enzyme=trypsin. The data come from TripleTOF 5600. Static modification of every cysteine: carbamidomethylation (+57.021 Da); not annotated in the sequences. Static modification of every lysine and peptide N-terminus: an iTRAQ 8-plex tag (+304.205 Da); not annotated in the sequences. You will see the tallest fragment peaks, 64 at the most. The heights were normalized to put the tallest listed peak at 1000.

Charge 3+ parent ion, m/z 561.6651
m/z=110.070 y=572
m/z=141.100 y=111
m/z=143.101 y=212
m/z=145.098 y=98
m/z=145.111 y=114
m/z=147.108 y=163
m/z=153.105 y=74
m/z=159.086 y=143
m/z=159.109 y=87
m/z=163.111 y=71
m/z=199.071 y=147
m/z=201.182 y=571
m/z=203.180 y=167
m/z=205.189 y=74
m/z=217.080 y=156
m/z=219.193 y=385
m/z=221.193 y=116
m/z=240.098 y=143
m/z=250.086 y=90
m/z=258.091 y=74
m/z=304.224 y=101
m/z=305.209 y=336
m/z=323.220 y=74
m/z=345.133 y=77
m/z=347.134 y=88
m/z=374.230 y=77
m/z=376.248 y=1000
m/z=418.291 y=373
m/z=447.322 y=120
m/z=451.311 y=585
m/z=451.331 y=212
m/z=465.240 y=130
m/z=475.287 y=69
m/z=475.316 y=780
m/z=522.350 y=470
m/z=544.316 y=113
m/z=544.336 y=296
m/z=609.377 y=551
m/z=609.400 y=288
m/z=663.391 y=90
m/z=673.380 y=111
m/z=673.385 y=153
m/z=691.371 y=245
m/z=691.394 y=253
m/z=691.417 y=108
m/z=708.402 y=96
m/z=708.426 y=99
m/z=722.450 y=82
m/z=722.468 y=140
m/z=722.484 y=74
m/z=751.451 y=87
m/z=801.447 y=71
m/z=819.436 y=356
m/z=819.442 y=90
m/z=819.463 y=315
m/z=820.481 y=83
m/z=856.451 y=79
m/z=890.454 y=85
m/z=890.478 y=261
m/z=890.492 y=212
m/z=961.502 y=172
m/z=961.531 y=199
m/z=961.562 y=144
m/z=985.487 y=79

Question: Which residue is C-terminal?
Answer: K, that is, lysine.

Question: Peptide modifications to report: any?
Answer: None.

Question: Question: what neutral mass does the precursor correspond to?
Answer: 1681.973 Da = 3 × (m/z − 1.00728).

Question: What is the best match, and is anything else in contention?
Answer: AVSEQAALSAK (99%)

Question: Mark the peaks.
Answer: tag ion 305.209; b1 376.248; a2 447.322; y1 451.311; b2 475.316; y2 522.350; b3-H2O 544.336; y3 609.377; a4 663.391; b4-H2O 673.380; b4 691.394; y4 722.468; b5-H2O 801.447; b5 819.442; b6 890.492; b7 961.531

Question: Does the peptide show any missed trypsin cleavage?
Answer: No missed sites.

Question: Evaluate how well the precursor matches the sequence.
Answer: Against the calculated m/z of 561.6681, the error is -5.3 ppm.